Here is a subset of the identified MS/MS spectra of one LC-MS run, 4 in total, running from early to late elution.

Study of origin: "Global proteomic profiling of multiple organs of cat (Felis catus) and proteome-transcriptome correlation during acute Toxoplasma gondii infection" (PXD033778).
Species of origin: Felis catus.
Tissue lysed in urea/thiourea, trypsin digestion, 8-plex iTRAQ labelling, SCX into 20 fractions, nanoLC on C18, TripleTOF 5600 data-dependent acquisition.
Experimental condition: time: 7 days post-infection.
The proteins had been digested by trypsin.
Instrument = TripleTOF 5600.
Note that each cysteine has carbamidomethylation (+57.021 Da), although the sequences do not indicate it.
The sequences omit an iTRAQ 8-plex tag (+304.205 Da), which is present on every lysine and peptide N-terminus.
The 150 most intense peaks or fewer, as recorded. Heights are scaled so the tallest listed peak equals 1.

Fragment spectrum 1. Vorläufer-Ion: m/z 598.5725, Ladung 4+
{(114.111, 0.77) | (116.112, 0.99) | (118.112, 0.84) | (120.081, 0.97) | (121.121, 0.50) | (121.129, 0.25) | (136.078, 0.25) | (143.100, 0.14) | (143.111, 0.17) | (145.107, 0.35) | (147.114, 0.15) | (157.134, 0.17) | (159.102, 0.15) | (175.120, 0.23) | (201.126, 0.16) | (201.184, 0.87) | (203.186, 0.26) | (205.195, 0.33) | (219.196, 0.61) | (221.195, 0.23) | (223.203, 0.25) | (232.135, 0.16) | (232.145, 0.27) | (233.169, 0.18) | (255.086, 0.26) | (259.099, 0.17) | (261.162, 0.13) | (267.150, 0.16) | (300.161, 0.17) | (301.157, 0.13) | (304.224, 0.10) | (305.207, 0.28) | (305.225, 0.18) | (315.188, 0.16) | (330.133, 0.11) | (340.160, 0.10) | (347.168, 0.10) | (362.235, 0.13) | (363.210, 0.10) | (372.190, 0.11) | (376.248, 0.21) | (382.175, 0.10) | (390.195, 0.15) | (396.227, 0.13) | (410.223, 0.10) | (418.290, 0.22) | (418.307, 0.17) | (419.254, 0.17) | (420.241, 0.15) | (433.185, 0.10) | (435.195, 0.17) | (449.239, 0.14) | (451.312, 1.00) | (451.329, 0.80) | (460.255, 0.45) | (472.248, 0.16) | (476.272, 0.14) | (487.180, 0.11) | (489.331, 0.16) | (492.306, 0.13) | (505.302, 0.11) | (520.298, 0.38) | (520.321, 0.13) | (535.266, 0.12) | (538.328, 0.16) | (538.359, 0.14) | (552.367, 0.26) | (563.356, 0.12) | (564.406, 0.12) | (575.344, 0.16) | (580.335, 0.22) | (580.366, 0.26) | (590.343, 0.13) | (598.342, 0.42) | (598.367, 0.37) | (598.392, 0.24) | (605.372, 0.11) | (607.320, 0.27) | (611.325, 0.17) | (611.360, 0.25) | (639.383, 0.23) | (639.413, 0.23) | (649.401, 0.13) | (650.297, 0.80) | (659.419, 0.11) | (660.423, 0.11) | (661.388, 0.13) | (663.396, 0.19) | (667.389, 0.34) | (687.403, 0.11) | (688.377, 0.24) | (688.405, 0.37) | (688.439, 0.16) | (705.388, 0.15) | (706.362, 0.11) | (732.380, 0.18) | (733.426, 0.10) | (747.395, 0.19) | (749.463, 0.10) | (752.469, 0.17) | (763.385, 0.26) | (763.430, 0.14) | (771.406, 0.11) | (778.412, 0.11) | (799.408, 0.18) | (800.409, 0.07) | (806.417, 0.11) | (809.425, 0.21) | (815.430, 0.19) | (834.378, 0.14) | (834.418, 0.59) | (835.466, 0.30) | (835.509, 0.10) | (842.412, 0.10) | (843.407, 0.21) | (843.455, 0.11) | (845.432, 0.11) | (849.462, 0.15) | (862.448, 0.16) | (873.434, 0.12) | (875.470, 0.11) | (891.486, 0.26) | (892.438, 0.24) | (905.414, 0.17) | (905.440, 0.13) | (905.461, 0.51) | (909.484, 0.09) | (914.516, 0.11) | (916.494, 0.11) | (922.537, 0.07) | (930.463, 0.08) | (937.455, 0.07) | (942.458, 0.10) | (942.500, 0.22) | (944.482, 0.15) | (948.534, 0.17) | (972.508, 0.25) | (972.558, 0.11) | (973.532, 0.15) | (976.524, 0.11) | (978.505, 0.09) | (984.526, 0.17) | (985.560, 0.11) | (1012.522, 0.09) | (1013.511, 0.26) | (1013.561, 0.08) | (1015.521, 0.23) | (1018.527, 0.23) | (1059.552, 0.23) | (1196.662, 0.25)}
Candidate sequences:
* GGTPAFLPSSLSPQSSLPTSR (0.90)
Theoretical neutral mass: 2390.2748 Da
Fragment assignments: 116.112 tag reporter | 118.112 tag reporter | 114.111 tag reporter | 121.121 tag reporter | 460.255 y4+ | 520.298 b3+ | 688.405 b5+ | 835.466 b6+ | 972.508 y9+ | 1015.521 y20++ | 175.120 y1+ | 1059.552 y10+ | 747.395 y7+ | 948.534 b7+ | 419.254 b2+ | 492.306 a3+ | 362.235 b1+ | 875.470 y8+ | 843.455 y16-H2O++ | 978.505 y19-NH3++

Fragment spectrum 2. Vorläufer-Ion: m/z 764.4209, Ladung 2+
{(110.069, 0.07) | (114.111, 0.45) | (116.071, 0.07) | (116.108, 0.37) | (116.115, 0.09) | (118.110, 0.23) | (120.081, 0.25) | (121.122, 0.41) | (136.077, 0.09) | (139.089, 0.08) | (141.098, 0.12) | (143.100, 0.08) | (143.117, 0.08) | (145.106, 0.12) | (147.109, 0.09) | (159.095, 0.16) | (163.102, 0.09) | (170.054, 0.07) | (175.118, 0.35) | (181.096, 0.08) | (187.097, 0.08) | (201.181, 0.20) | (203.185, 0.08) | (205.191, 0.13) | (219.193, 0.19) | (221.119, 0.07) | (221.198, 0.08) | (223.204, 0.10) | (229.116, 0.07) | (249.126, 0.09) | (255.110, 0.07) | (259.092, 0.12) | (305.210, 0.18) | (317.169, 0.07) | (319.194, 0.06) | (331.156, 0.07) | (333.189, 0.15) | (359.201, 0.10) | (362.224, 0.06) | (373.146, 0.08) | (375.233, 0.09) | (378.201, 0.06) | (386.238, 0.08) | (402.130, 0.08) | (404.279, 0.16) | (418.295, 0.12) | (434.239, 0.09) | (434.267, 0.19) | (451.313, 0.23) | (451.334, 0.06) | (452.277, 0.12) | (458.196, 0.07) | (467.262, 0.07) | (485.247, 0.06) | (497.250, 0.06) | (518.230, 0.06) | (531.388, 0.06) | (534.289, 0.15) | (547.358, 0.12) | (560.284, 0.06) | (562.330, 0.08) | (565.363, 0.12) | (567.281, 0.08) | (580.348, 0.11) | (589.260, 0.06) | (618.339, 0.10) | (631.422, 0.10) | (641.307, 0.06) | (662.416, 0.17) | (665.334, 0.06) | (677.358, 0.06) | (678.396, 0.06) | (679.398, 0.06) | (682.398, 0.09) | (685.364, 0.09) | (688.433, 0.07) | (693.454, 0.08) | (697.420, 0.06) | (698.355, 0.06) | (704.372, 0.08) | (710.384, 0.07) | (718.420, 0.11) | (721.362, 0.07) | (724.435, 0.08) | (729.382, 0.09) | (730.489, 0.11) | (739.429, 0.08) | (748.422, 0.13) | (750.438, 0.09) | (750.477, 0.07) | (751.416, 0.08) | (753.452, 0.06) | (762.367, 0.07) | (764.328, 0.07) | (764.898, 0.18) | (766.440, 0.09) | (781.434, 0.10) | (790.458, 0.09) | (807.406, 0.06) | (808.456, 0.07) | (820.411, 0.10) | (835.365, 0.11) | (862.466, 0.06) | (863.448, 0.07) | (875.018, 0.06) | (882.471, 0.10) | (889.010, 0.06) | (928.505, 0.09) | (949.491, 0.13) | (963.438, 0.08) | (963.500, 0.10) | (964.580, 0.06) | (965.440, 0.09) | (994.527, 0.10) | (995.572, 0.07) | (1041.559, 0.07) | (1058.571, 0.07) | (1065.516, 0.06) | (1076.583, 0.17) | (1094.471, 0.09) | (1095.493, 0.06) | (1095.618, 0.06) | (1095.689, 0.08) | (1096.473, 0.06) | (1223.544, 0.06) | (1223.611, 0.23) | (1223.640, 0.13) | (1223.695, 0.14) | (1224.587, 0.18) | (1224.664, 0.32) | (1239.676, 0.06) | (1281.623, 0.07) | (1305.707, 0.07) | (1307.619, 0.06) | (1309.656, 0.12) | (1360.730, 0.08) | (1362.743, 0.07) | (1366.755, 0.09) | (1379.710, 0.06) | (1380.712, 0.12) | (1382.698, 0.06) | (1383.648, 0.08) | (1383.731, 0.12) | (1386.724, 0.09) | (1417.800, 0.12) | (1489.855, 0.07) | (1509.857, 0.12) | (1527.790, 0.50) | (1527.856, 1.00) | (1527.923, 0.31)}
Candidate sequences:
* FISEFLQPSR (0.90)
Theoretical neutral mass: 1526.8400 Da; Protein's organism: Felis catus
Fragment assignments: 114.111 tag reporter | 121.122 tag reporter | 116.108 tag reporter | 175.118 y1+ | 118.110 tag reporter | 305.210 whole tag | 1076.583 y9+ | 547.358 b2-H2O+ | 452.277 b1+ | 565.363 b2+ | 359.201 y3+ | 781.434 b4+ | 963.500 y8+ | 116.115 tag reporter | 928.505 b5+ | 1058.571 y9-H2O+

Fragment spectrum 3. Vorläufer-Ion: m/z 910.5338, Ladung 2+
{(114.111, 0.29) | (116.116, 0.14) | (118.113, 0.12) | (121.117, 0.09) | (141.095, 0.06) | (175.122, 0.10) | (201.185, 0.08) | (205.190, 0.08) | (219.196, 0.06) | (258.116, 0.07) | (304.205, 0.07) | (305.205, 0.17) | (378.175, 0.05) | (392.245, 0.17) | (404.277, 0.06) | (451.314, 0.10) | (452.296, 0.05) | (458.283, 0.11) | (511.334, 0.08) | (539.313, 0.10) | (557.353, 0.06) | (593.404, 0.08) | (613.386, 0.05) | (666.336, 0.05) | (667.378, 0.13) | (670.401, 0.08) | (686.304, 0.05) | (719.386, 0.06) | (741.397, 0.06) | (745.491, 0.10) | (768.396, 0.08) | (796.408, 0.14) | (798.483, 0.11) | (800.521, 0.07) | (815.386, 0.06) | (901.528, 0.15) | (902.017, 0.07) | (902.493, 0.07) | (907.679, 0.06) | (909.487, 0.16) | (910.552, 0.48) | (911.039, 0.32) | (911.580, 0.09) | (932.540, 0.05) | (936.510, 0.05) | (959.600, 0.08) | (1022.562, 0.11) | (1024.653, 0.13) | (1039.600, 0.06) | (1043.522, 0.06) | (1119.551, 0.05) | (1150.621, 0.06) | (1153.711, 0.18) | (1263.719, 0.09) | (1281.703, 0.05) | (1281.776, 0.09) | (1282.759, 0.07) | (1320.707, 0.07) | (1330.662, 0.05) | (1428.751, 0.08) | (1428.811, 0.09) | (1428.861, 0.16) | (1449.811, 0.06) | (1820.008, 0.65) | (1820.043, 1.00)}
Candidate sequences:
* SFQEILQIVSPVR (0.99)
Theoretical neutral mass: 1819.0510 Da; Protein's organism: Felis catus
Fragment assignments: 114.111 tag reporter | 1153.711 y10+ | 392.245 b1+ | 901.528 precursor-H2O++ | 796.408 b4+ | 116.116 tag reporter | 1024.653 y9+ | 667.378 b3+ | 118.113 tag reporter | 798.483 y7+ | 1022.562 b6+ | 539.313 b2+ | 175.122 y1+ | 1263.719 b8+ | 121.117 tag reporter | 1281.776 y11+ | 1428.811 y12+ | 902.017 precursor-NH3++ | 1150.621 b7+ | 1449.811 b10+

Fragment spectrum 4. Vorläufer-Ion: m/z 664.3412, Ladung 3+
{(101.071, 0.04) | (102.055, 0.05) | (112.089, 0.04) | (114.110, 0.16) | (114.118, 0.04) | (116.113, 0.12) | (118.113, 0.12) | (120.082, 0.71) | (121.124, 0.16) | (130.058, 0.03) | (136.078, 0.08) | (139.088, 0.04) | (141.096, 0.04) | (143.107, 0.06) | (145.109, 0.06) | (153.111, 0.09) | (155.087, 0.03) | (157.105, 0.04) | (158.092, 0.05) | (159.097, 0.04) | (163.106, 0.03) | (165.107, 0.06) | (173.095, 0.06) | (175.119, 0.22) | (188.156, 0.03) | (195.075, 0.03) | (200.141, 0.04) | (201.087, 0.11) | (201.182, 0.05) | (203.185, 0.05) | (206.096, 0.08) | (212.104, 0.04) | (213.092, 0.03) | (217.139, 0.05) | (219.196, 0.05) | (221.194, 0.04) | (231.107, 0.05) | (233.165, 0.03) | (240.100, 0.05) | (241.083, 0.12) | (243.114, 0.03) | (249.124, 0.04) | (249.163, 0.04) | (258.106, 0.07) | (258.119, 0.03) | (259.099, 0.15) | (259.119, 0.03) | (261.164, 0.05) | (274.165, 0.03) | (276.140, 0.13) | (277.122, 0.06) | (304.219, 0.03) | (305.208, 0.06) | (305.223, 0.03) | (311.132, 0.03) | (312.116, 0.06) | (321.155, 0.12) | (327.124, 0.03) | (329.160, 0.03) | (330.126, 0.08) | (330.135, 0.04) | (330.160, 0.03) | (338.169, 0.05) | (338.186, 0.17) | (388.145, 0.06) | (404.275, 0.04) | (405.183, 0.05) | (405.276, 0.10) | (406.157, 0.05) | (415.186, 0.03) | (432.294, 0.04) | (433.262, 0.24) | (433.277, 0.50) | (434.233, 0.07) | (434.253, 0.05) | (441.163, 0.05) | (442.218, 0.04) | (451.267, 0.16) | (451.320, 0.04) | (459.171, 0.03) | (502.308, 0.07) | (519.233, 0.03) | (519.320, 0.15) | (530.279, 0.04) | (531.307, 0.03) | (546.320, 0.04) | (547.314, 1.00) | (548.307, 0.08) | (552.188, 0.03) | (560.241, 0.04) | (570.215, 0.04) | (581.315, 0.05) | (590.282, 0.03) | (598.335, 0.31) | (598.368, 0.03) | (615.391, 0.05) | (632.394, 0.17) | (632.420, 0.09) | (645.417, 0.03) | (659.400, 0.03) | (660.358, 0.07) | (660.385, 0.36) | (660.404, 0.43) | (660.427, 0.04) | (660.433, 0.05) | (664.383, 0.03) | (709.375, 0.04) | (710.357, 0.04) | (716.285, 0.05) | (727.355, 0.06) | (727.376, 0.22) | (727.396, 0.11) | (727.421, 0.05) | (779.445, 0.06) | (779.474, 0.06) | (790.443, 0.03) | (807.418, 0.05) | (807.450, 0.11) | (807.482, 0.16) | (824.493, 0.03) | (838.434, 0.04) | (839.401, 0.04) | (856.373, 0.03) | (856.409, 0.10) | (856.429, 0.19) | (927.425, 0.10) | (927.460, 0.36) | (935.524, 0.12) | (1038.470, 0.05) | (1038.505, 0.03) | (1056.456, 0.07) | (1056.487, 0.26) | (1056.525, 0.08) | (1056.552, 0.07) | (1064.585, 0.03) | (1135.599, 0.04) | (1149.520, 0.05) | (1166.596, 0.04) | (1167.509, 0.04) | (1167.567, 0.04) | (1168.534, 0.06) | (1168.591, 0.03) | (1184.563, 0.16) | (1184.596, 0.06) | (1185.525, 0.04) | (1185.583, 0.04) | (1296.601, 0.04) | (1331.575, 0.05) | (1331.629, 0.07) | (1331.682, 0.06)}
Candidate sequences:
* QNLFQEAEEFLYR (0.99)
Theoretical neutral mass: 1990.0103 Da; Protein's organism: Felis catus
Fragment assignments: 547.314 b2+ | 433.277 b1+ | 660.404 b3+ | 927.460 y7+ | 598.335 y4+ | 1056.487 y8+ | 727.376 y5+ | 175.119 y1+ | 856.429 y6+ | 632.394 a3+ | 338.186 y2+ | 807.482 b4+ | 451.267 y3+ | 1184.563 y9+ | 114.110 tag reporter | 519.320 a2+ | 118.113 tag reporter | 116.113 tag reporter | 321.155 y2-NH3+ | 935.524 b5+ | 201.087 internal EA | 405.276 a1+ | 136.078 immonium Y | 1331.629 y10+ | 434.233 y3-NH3+ | 779.474 a4+ | 158.092 y1-NH3+ | 1038.470 y8-H2O+ | 581.315 y4-NH3+ | 102.055 immonium E | 1167.509 y9-NH3+ | 709.375 y5-H2O+ | 112.089 immonium R-NH3 | 1135.599 b7+ | 839.401 y6-NH3+ | 101.071 immonium Q | 114.118 tag reporter | 530.279 b2-NH3+ | 710.357 y5-NH3+ | 1064.585 b6+ | 459.171 internal EAEE | 790.443 b4-NH3+